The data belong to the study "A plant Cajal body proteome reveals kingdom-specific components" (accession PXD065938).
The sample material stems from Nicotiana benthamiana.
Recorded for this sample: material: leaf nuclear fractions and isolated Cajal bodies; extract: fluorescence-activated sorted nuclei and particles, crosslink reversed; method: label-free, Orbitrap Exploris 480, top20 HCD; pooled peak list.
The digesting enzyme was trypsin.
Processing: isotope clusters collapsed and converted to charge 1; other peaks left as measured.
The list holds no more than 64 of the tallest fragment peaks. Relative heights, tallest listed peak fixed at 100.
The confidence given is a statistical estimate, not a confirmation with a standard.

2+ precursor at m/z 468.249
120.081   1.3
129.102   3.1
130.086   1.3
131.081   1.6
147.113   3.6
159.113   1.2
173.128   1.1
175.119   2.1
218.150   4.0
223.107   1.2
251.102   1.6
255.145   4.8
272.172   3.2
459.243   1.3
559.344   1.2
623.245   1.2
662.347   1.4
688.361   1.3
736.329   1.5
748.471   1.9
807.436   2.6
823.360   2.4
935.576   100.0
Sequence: GAAQAAFTAK
Confidence: favoured
Fragment ions:
* 147.113 = y1
* 218.150 = y2
* 807.436 = y8
* 129.102 = y1-H2O
* 130.086 = y1-NH3
* 459.243 = p-H2O^2
* 120.081 = F immonium